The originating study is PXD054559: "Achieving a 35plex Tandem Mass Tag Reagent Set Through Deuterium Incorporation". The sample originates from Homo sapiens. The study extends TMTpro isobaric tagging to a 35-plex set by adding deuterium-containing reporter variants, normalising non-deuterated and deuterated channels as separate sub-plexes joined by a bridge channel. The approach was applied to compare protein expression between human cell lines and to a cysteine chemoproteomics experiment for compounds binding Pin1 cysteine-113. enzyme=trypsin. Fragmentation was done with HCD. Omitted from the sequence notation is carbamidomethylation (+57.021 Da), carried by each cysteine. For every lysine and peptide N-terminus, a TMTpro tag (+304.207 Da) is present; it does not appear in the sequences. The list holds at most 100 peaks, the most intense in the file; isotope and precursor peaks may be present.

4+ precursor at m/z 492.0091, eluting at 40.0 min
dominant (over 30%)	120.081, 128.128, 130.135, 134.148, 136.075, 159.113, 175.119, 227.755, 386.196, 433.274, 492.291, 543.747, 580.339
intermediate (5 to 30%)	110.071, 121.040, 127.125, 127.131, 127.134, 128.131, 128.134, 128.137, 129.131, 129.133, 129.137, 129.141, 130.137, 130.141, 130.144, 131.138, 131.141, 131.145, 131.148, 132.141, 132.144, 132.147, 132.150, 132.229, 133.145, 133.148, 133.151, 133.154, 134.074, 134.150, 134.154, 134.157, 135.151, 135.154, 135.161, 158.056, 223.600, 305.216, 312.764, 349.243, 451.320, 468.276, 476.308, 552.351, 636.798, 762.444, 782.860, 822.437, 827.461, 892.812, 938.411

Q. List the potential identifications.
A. QFLSVAEDTSDHRR, 99%

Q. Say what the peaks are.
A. 110.071: immonium H | 120.081: immonium F | 127.125: reporter | 127.131: reporter | 127.134: reporter | 128.128: reporter | 128.131: reporter | 128.134: reporter | 128.137: reporter | 129.131: reporter | 129.133: reporter | 129.137: reporter | 129.141: reporter | 130.135: reporter | 130.137: reporter | 130.141: reporter | 130.144: reporter | 131.138: reporter | 131.141: reporter | 131.145: reporter | 131.148: reporter | 132.141: reporter | 132.144: reporter | 132.147: reporter | 132.150: reporter | 133.145: reporter | 133.148: reporter | 133.151: reporter | 133.154: reporter | 134.148: reporter | 134.150: reporter | 134.154: reporter | 134.157: reporter | 135.151: reporter | 135.154: reporter | 135.161: reporter | 175.119: y1 | 305.216: tag ion | 386.196: y6 2+ | 433.274: b1 | 468.276: y3 | 543.747: y9 2+ | 552.351: a2 | 580.339: b2 | 636.798: y11 2+ | 762.444: b4-H2O

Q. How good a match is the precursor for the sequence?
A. That is an error of +1.9 ppm, since the calculated m/z is 492.0082.